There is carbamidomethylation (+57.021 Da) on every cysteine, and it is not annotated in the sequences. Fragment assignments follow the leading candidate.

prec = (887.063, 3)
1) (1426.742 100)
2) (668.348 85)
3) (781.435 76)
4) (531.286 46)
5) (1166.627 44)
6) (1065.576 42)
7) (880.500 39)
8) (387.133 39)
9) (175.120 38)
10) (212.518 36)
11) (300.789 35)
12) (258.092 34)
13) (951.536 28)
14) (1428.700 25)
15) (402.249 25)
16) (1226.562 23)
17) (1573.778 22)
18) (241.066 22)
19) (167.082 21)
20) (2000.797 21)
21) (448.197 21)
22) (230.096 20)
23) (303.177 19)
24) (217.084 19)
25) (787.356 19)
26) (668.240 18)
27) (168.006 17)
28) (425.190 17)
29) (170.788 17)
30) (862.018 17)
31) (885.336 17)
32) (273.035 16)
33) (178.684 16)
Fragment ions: {"y1": 175.120, "y2": 303.177, "y3": 402.249, "y4": 531.286, "y5": 668.348, "y6": 781.435, "y7": 880.500, "y8": 951.536, "y9": 1065.576, "y10": 1166.627, "y12": 1426.742, "y13": 1573.778, "b2": 258.092, "b3": 387.133, "b8-CH4SO": 885.336, "a2": 230.096, "internal TD": 217.084}
Proposed peptides:
1. CPEM(ox)TDQAHM(ox)PYTNAVIHEVQR	confident
Formula: C110H171N33O38S3; Calculated monoisotopic mass: 2658.1625 Da; Bonds covered: 14 of 21

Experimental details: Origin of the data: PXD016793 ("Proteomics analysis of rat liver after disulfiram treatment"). This sample is of Rattus norvegicus origin. The peptides result from digestion with trypsin. Spectra from Q Exactive, fragmentation method HCD.